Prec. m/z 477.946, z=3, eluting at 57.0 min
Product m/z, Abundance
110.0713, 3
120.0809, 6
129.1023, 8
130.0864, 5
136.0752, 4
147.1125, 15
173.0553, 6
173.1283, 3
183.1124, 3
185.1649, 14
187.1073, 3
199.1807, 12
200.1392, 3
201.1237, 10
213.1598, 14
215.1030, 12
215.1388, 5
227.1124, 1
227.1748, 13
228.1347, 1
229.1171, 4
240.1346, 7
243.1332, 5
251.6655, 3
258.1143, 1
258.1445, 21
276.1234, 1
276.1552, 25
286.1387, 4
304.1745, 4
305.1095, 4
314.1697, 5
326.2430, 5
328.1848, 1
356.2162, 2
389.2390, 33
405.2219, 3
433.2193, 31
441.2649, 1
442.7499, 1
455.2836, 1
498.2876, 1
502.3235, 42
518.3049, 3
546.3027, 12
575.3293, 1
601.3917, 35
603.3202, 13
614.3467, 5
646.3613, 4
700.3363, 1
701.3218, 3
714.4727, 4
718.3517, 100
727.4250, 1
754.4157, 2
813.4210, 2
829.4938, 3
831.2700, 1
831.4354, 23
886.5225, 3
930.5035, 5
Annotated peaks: [(147.1125, "y1 +K"), (276.1552, "y2 +E"), (389.2390, "y3 +I"), (502.3235, "y4 +I"), (251.6655, "y4^2"), (601.3917, "y5 +V"), (714.4727, "y6 +I"), (886.5225, "y8 +GD"), (304.1745, "b2 +RF"), (433.2193, "b3 +E"), (546.3027, "b4 +L"), (603.3202, "b5 +G"), (718.3517, "b6 +D"), (831.4354, "b7 +I"), (930.5035, "b8 +V"), (129.1023, "y1-H2O"), (130.0864, "y1-NH3"), (258.1445, "y2-H2O"), (700.3363, "b6-H2O"), (701.3218, "b6-NH3"), (813.4210, "b7-H2O"), (405.2219, "a3"), (518.3049, "a4"), (575.3293, "a5"), (173.0553, "internal GD"), (185.1649, "internal IV-CO"), (199.1807, "internal II-CO"), (201.1237, "internal DI-CO"), (213.1598, "internal IV"), (215.1388, "internal EL-CO"), (227.1748, "internal II"), (229.1171, "internal DI"), (243.1332, "internal EL"), (286.1387, "internal LGD"), (326.2430, "internal IVI"), (328.1848, "internal DIV"), (356.2162, "internal IIE"), (455.2836, "internal VIIE"), (120.0809, "imm. F")]
Top candidate: RFELGDIVIIEK (99%)
Formula: C66H110N16O19
Share of listed intensity explained: 88%
Bond coverage: 10 of 11
Protein match: Glucosidase II subunit alpha (PSYICH_LOCUS11686, A0A9P0D693)
Protein positions: 108-119
Taxon: Psylliodes chrysocephalus

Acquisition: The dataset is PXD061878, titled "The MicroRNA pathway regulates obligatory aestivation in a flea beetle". Sampled organism(s): Psylliodes chrysocephalus. Sample details: material: whole body, adult females (pool of 4). Enzyme used for proteolysis: trypsin. Run on Q Exactive, fragmented with HCD.